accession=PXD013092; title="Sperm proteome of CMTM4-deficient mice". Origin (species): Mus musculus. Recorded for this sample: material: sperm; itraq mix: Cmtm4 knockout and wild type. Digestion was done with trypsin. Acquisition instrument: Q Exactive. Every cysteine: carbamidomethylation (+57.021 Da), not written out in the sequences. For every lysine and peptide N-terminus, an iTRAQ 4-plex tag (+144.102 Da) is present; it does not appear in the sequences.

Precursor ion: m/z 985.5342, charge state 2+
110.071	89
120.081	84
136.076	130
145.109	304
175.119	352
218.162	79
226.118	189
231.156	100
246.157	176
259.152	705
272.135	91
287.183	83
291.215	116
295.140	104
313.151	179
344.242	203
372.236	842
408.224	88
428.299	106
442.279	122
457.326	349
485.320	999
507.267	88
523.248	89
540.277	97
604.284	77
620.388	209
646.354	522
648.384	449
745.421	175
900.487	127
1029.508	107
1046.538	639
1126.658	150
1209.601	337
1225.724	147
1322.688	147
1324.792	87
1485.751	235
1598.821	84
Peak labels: [(175.119, "y1"), (507.267, "y4"), (1046.538, "y9"), (1209.601, "y10"), (1322.688, "y11"), (1485.751, "y12"), (1598.821, "y13"), (259.152, "b1"), (372.236, "b2"), (485.320, "b3"), (648.384, "b4"), (272.135, "y2-NH3"), (604.284, "y5-NH3"), (1029.508, "y9-NH3"), (231.156, "a1"), (344.242, "a2"), (457.326, "a3"), (620.388, "a4"), (226.118, "int(PQ)"), (295.140, "int(PQS-H2O)"), (313.151, "int(PQS)"), (540.277, "int(PQSLN)"), (120.081, "Imm-F"), (136.076, "Imm-Y"), (145.109, "cleaved tag")]
ID: NLLYIYPQSLNFANR
Certainty: 99%
Modified residues: only the fixed ones; Elemental formula: C89[13C]3H140N23[15N]O24; Monoisotopic mass: 1969.0543 Da; Matched intensity: 77%; Bond coverage: 8 of 14; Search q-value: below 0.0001; Observed mass: 1969.054 Da